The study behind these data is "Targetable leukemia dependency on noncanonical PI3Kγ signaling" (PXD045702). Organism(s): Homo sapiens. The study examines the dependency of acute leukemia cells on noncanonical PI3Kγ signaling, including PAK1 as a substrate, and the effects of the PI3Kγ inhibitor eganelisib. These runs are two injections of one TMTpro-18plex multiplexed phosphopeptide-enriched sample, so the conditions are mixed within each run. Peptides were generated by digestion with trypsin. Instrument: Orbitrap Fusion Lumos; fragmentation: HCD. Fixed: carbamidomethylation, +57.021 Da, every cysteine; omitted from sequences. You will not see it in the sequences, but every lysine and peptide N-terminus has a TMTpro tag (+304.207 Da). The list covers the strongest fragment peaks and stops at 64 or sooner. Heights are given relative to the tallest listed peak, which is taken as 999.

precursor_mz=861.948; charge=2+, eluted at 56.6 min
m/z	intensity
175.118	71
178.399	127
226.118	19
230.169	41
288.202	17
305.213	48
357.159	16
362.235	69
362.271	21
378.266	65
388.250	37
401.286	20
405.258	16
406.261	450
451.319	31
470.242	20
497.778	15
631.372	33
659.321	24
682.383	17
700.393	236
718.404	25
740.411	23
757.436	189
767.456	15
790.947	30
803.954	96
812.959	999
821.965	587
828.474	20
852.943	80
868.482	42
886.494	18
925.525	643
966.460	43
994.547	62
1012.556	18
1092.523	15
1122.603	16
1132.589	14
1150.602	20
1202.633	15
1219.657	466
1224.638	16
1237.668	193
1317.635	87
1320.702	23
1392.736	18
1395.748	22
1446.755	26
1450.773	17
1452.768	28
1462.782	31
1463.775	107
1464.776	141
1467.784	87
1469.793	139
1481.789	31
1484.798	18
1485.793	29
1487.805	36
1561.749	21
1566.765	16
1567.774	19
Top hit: TPQS(+79.97)PAPCVLLR
Certainty: 99%
Explained intensity: 63%; Bonds covered: 8 of 11; Protein: FH1/FH2 domain-containing protein 1 (FHOD1, Q9Y613); Position in protein: 495-506; Species: Homo sapiens; Residues the ladder does not order: P2-Q3, P7-V9
Peak labels: y1 +R (175.118); y2 +L (288.202); y3 +L (401.286); y6 +PCV (757.436); y7 +A (828.474); y8 +P (925.525); y9 +S(+79.97) (1092.523); y11 +PQ (1317.635); y11^2+ (659.321); b1 +T (406.261); b3 +PQ (631.372); b6 +S(+79.97)PA (966.460); y6-NH3 (740.411); y9-H3PO4 (994.547); y9-H3PO4^2+ (497.778); y10-H3PO4 (1122.603); y11-H3PO4 (1219.657); b4-H3PO4 (700.393); b6-H3PO4 (868.482); b9-H3PO4 (1224.638); a1 (378.266); p-H3PO4^2+ (812.959); p-H2O^2+ (852.943); PQ internal (226.118); PCV internal (357.159); PCVL internal (470.242); tag ion (305.213)